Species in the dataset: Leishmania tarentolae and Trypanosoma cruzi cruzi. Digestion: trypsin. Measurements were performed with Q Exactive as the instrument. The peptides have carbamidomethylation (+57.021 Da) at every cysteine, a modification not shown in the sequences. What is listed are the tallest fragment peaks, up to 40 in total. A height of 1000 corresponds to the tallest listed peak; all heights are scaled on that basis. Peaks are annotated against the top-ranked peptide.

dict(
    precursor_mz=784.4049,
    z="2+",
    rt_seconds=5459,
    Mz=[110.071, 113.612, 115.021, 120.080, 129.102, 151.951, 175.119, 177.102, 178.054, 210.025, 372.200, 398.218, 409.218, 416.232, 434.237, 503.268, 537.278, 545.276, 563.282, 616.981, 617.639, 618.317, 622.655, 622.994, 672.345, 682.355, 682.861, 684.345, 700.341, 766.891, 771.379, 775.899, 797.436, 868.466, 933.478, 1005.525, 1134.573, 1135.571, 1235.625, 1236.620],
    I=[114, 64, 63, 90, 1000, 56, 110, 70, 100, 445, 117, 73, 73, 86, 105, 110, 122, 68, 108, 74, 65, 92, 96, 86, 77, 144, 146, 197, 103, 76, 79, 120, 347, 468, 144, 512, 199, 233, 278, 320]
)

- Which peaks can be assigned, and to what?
  * 175.119 = y(1) +R
* 409.218 = y(3) +FS
* 537.278 = y(4) +Q
* 684.345 = y(5) +F
* 797.436 = y(6) +L
* 868.466 = y(7) +A
* 1005.525 = y(8) +H
* 503.268 = y(8)^2+
* 1134.573 = y(9) +E
* 1235.625 = y(10) +T
* 618.317 = y(10)^2+
* 682.355 = y(11)^2+ +K
* 434.237 = b(4)
* 563.282 = b(5) +E
* 700.341 = b(6) +H
* 771.379 = b(7) +A
* 416.232 = b(4)-H2O
* 545.276 = b(5)-H2O
* 177.102 = a(2)
* 672.345 = a(6)
* 775.899 = prec-NH3^2+
* 110.071 = imm(H)
* 120.080 = imm(F)
* 682.861 = y(11)^2+ isotope
* 1135.571 = y(9) isotope
* 1236.620 = y(10) isotope

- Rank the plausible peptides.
  GFKTEHALFQFSR
Probability correct: 0.99

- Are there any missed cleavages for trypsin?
  1, on the C-terminal side of K3.